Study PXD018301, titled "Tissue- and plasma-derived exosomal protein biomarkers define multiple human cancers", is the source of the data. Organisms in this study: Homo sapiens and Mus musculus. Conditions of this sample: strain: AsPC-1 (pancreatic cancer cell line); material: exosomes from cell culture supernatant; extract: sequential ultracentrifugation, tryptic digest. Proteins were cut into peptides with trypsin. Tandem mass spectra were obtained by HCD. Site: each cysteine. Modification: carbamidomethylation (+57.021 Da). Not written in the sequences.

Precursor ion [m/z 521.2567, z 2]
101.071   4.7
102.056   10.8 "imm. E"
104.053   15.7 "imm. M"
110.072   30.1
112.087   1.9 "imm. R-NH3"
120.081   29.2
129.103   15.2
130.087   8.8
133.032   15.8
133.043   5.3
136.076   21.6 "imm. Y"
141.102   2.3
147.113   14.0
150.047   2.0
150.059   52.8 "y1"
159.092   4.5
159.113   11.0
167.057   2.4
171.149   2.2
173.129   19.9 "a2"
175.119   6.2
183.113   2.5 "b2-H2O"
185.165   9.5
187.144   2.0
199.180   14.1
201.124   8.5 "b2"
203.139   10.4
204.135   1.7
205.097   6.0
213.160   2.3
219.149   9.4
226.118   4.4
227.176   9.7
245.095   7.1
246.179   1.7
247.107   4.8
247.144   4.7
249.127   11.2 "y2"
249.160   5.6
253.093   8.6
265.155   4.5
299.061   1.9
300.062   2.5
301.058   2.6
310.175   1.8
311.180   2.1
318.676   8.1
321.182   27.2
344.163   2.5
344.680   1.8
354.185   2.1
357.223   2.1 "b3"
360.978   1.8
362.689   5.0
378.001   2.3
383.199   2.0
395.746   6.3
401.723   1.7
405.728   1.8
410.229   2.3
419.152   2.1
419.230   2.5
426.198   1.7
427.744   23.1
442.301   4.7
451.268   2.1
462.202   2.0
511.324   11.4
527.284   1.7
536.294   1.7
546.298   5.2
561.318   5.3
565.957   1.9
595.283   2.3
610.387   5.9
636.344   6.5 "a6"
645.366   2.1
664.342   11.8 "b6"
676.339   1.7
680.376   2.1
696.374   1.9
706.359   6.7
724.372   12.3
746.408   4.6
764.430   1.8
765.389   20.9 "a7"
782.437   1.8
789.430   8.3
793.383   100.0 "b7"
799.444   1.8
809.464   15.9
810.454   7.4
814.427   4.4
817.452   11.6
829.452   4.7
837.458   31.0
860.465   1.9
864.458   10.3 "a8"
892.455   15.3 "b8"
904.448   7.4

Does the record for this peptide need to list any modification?
No.

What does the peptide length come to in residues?
9 amino acid residues.

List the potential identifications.
SIRSGYEVM
Assignment confidence: good, 95%
Alternatives: nothing close